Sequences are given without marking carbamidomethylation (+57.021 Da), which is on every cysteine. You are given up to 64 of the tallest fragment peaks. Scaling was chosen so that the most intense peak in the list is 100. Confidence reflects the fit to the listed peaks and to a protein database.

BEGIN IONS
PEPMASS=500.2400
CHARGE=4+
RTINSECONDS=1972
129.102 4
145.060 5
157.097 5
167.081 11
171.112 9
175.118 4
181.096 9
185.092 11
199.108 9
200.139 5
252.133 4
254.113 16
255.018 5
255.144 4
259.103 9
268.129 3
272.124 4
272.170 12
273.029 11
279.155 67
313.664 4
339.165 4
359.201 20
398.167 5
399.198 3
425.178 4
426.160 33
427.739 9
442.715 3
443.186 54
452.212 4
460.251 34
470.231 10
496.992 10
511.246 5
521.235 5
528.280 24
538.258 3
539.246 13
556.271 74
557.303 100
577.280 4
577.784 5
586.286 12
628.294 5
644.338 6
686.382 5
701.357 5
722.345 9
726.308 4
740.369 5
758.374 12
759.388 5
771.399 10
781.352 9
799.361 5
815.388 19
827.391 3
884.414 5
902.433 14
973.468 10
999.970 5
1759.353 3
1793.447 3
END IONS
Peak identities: 175.118 is y1 +R, 272.170 is y2 +P, 359.201 is y3 +S, 460.251 is y4 +T, 557.303 is y5 +P, 279.155 is y5++, 644.338 is y6 +S, 701.357 is y7 +G, 758.374 is y8 +G, 815.388 is y9 +G, 902.433 is y10 +S, 973.468 is y11 +A, 586.286 is y13++ +PT, 185.092 is b2 +PS, 272.124 is b3 +S, 443.186 is b5 +GN, 556.271 is b6 +I, 740.369 is b8 +PS, 827.391 is b9 +S, 255.144 is y2-NH3, 313.664 is y6-H2O++, 399.198 is y9-H2O++, 884.414 is y10-H2O, 442.715 is y10-H2O++, 577.280 is y13-H2O++, 577.784 is y13-NH3++, 167.081 is b2-H2O, 254.113 is b3-H2O, 425.178 is b5-H2O, 426.160 is b5-NH3, 538.258 is b6-H2O, 539.246 is b6-NH3, 722.345 is b8-H2O, 157.097 is a2, 528.280 is a6, 145.060 is internal SG, 171.112 is internal PT-CO, 181.096 is internal PT-H2O, 199.108 is internal PT, 259.103 is internal SGN
Putative peptide: PSSGNIPSSPTASGGGSPTSPR (prob. 90%)
Modified residues: none
Calculated monoisotopic mass: 1996.9450 Da
Precursor error: -7.1 ppm
Intensity explained: 83%
Cleavages seen: 17 of 21
Species: Homo sapiens
Residues the ladder does not order: P1-S2, G4-N5, P7-S8, P10-T11

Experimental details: Taxonomy: Homo sapiens. Digestion of the proteins employed trypsin. Fragment ions were generated by HCD.